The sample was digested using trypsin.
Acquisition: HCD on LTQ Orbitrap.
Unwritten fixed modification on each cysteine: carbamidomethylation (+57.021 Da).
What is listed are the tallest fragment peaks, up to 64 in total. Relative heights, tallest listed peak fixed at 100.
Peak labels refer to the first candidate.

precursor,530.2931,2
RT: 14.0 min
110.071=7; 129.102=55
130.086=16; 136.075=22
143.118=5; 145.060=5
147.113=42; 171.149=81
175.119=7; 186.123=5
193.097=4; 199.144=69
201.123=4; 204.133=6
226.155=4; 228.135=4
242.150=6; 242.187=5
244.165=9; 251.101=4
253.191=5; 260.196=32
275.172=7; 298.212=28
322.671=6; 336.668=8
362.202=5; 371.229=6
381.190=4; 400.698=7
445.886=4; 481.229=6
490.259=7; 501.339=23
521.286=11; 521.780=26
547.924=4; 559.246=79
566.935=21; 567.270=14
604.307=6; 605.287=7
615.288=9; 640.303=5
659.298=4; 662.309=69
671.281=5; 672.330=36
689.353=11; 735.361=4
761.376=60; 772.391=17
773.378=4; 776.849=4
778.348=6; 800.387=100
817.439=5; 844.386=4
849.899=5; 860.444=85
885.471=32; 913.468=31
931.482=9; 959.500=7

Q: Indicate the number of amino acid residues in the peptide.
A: Residues: 9.

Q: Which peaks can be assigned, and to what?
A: 147.11 is y1 | 260.20 is y2 | 501.34 is y4 | 559.25 is b5 | 672.33 is b6 | 336.67 is b6^2+ | 800.39 is b7 | 400.70 is b7^2+ | 913.47 is b8 | 129.10 is y1-H2O | 130.09 is y1-NH3 | 242.19 is y2-H2O | 371.23 is y3-NH3 | 885.47 is y8-H2O | 772.39 is a7 | 521.29 is prec-H2O^2+ | 521.78 is prec-NH3^2+

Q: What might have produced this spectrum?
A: REGTDLQLK
Estimated confidence: very high